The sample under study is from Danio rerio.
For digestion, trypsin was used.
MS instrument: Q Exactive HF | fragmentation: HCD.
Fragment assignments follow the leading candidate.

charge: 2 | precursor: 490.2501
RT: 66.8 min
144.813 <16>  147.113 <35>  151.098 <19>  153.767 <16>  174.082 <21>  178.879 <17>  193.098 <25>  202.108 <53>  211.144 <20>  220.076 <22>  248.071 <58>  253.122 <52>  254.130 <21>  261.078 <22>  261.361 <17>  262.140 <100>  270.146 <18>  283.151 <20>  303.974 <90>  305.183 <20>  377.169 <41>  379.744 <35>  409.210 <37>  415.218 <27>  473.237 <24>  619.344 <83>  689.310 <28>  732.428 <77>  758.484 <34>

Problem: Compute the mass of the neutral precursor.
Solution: From (m/z − 1.00728) × 2 we get 978.486 Da.

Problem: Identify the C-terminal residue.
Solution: It is lysine (K).

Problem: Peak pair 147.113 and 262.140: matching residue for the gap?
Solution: A residue mass of 115.027, that of aspartate (D), matches the observed gap of 115.027.

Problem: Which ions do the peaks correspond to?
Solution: y1 +K 147.113 | y2 +D 262.140 | y3 +F 409.210 | y5 +PL 619.344 | y6 +L 732.428 | b2 +SC(cam) 248.071 | a2 220.076 | int PLFD 473.237

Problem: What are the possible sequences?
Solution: SC(cam)LPLFDK (prob. 99%)

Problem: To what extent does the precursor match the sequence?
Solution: The m/z should be 490.2495 in theory, so the error is +1.2 ppm.